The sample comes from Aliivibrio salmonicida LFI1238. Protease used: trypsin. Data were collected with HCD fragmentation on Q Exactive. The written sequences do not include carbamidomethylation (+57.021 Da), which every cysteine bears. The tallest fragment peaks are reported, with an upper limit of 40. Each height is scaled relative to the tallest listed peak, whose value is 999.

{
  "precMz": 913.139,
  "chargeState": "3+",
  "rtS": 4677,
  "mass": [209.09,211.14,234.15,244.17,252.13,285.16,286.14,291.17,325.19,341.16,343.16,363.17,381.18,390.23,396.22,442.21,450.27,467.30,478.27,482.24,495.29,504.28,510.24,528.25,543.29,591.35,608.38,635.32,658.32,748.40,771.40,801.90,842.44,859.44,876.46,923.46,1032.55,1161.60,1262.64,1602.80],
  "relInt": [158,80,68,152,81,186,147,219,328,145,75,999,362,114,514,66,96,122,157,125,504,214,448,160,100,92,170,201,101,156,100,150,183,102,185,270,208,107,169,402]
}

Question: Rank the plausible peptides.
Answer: [Gln->pyro-Glu]-QPATFPLNAVIPGWTEGVQLMNVGSK (99%)

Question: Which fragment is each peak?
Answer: b2 209.09, internal PL 211.14, y2 234.15, a3 252.13, internal NAV 285.16, internal EGV 286.14, y3 291.17, internal PLN 325.19, internal PGW 341.16, b4-H2O 363.17, b4 381.18, y4 390.23, internal PLNA 396.22, internal PGWT 442.21, internal PLNAV 495.29, y5 504.28, b5-H2O 510.24, b5 528.25, internal PLNAVI 608.38, y6 635.32, y7 748.40, y15^2+ 801.90, y8-NH3 859.44, y8 876.46, b9 923.46, y10 1032.55, y11 1161.60, y12 1262.64, y15 1602.80